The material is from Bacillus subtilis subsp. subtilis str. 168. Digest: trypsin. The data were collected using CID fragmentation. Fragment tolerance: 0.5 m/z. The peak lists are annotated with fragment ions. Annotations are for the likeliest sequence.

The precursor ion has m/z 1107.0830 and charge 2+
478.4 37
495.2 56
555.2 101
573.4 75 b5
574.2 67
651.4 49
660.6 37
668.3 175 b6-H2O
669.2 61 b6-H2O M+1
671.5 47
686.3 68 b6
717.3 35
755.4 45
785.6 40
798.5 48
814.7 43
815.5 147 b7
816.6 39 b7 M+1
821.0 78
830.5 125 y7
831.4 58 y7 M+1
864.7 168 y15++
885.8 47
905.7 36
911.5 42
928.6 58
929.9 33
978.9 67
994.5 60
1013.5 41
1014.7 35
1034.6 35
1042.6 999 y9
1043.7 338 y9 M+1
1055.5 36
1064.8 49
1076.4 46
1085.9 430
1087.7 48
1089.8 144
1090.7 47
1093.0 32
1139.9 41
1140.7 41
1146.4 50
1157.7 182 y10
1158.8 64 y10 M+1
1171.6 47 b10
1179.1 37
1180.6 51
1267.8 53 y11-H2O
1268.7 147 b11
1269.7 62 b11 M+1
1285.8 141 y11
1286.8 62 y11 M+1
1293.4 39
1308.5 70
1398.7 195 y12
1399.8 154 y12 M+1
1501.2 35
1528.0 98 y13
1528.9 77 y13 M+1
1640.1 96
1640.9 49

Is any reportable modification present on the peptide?
Yes, the peptide carries carbamylation on the N-terminus.

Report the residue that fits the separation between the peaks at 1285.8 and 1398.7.
The residue mass of leucine or isoleucine (L/I) is 113.1, which matches the gap of 112.9.

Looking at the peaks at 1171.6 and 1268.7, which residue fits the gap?
The distance between the peaks is 97.1, which fits the residue mass of proline (P), 97.1.

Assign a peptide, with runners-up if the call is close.
(carb)-TILDSLEIQDPDLAEEIKK, 85%

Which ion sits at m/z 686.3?
Identity of m/z 686.3: b6 - the first 6 residues (TILDSL), charge 1+.